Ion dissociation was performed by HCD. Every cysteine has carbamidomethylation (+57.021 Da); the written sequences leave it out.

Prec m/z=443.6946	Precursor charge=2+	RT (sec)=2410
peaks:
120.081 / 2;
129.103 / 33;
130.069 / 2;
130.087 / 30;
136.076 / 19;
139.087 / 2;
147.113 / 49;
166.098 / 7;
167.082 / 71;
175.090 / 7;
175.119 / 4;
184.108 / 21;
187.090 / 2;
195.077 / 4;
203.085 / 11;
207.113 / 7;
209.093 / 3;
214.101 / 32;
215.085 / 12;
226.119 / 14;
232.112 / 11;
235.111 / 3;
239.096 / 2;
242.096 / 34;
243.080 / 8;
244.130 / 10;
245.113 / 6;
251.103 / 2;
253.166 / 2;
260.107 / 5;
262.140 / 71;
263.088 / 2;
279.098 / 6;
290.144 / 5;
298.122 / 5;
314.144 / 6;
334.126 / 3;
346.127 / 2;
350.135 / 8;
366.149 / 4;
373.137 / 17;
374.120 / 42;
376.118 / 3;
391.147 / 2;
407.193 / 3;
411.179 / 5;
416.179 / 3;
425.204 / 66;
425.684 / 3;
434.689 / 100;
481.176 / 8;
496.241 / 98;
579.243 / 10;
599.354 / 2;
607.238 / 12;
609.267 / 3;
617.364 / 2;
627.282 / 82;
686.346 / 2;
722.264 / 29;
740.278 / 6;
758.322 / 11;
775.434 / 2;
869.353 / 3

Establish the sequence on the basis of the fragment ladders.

Neutral mass 885.375 Da (precursor m/z 443.6946, 2+).

Stepping through the y ions from the C-terminus, beginning from water plus a proton (19.018):
y1 147.113: +128.095 = K
y2 262.140: +115.027 = D
y3 425.204: +163.064 = Y
y4 496.241: +71.037 = A
y5 627.282: +131.041 = M
y6 758.322: +131.040 = M
How far from the last y ion to MH+? 128.06 = Q

b series read N-terminus first; origin at a proton (1.007):
b2 260.107: +259.100 = tentatively C(+57.02) + V, or M + Q, order unknown
b3 391.147: +131.040 = M
b 740.278: +349.131 = tentatively W + Y, order unknown
The gap from the last b ion to the whole peptide (MH+, less water) is 128.09, which corresponds to K

Matched to QMMAYDK, 885.372 Da calc.

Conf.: confident
Peak labels: 147.113 y1; 262.140 y2; 425.204 y3; 496.241 y4; 627.282 y5; 314.144 y5(2+); 758.322 y6; 260.107 b2; 391.147 b3; 740.278 b6; 129.103 y1-H2O; 130.087 y1-NH3; 244.130 y2-H2O; 245.113 y2-NH3; 407.193 y3-H2O; 609.267 y5-H2O; 242.096 b2-H2O; 243.080 b2-NH3; 373.137 b3-H2O; 374.120 b3-NH3; 607.238 b5-H2O; 722.264 b6-H2O; 232.112 a2; 434.689 parent-H2O(2+); 175.090 internal MA-CO; 203.085 internal MA; 251.103 internal YD-CO; 263.088 internal MM; 279.098 internal YD; 334.126 internal MMA; 350.135 internal AYD; 366.149 internal MAY; 481.176 internal MAYD; 136.076 imm Y